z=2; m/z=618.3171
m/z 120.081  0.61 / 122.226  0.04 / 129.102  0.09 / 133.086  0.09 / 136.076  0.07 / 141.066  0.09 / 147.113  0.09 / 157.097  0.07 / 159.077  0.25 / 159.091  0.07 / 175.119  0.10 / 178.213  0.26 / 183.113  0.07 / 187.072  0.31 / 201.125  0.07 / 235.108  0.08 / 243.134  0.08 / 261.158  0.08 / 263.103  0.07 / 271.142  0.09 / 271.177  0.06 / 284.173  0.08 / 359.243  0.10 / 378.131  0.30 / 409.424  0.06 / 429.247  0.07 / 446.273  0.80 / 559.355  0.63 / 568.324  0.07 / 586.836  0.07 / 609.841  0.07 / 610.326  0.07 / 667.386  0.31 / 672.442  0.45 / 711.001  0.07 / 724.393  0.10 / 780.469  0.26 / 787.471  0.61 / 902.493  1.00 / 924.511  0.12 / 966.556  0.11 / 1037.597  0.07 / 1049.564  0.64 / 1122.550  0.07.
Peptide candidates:
  GEFDDLISALR: 0.99
Mods: none; Chemical formula: C54H86N14O19; Calculated mass: 1234.6194 Da; Mass error: +0.2 ppm; Order not shown by the fragments: G1-E2, A9-L10
Fragment matches: imm. F at 120.08; a2 at 159.08; y1 at 175.12; internal IS-H2O at 183.11; b2 at 187.07; internal IS at 201.13; internal FD-CO at 235.11; internal FD at 263.10; y2-NH3 at 271.18; y3 at 359.24; internal FDD at 378.13; y4-NH3 at 429.25; y4 at 446.27; y5 at 559.36; y6 at 672.44; y7 at 787.47; y8 at 902.49; y9 at 1049.56

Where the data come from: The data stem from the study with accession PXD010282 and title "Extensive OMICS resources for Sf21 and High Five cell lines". Species listed for the study: Spodoptera frugiperda and Trichoplusia ni. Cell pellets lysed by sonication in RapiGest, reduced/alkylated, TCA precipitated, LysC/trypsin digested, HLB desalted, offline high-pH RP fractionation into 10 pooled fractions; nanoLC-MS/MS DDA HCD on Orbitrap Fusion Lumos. Proteolysis was carried out with trypsin. Charge deconvolution was applied to those fragments whose charge was readable.